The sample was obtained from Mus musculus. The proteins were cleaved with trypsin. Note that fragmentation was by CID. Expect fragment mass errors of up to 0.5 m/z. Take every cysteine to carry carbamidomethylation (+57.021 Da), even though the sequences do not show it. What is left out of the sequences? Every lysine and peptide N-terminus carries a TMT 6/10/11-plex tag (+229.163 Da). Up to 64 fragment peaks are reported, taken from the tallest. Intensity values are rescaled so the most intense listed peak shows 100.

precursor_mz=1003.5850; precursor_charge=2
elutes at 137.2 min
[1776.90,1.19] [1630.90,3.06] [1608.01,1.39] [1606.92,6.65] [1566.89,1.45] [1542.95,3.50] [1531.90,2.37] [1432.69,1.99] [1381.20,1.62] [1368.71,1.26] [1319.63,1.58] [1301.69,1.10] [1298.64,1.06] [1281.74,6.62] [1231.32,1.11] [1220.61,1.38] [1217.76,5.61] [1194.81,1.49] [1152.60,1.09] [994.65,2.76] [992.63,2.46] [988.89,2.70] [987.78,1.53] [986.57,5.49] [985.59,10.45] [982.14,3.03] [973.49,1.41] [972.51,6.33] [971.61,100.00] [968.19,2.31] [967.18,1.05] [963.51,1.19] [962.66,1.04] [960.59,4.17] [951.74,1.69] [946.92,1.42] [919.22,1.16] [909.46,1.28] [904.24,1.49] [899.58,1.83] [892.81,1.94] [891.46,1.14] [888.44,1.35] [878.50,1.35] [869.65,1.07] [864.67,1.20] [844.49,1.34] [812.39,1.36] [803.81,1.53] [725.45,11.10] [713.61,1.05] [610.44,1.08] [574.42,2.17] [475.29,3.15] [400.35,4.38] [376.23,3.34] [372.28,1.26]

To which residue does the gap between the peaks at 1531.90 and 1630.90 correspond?
The gap amounts to 99.00; the matching residue is valine (V) at residue mass 99.07.

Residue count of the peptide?
Residue count: 15.

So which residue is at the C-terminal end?
K, that is, lysine.

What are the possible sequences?
GIPLDSSSSM[+15.9949]VIVVK
Probability: 99%
Other contenders: none

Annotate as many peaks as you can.
b5 = 725.45 | y13 = 1606.92 | y10 = 1281.74 | b8 = 986.57 | b2 = 400.35 | y1 = 376.23 | y2 = 475.29 | b14 = 1630.90 | prec-H2O 2+ = 994.65 | b13 = 1531.90 | y3 = 574.42 | y13 iso1 = 1608.01 | b10 = 1220.61

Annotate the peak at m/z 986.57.
At m/z 986.57 the ion is b8, which denotes the first 8 residues (GIPLDSSS), charge 1+.

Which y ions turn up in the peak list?
y1, y2, y3, y10 and y13.

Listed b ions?
b2, b5, b8, b10, b13 and b14.

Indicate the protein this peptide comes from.
Myoferlin (Myof, B9EK95), residues 56 to 70.